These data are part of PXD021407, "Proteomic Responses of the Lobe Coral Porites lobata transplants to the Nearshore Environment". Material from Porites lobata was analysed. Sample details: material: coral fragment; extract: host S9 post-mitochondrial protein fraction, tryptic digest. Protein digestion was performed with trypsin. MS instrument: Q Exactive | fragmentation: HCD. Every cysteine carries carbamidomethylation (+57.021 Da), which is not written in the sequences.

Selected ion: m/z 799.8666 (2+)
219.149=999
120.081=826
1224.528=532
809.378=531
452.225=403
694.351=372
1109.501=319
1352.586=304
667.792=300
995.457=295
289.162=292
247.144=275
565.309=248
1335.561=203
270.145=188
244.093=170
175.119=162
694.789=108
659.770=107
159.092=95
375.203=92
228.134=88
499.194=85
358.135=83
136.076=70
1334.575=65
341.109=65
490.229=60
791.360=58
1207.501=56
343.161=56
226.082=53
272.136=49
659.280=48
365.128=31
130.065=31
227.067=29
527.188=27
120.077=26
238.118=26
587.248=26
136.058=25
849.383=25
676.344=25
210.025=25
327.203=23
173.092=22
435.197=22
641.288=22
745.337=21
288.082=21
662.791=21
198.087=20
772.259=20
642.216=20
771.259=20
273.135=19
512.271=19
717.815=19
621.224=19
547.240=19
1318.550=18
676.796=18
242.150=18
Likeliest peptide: FVQDNWDELYNR
Probability: 0.99
Modified residues: none
Formula: C72H99N19O23
Mass error: +1.6 ppm
Explained intensity: 85%
Cleavages seen: 10 of 11
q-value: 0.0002
Measured neutral mass: 1597.719 Da
Identified fragments: 219.149 is a2, 120.081 is immonium F, 1224.528 is y9, 809.378 is y6, 452.225 is y3, 694.351 is y5, 1109.501 is y8, 1352.586 is y10, 667.792 is y10-H2O(2+), 995.457 is y7, 289.162 is y2, 247.144 is b2, 565.309 is y4, 1335.561 is y10-NH3, 244.093 is internal-QD, 175.119 is y1, 159.092 is immonium W, 375.203 is b3, 228.134 is internal-VQ, 358.135 is internal-QDN, 136.076 is immonium Y, 1334.575 is y10-H2O, 490.229 is b4, 791.360 is precursor-NH3(2+), 1207.501 is y9-NH3, 343.161 is internal-VQD, 272.136 is y2-NH3, 587.248 is b5-NH3, 676.344 is y5-H2O, 435.197 is y3-NH3, 717.815 is y11-NH3(2+), 676.796 is y10(2+)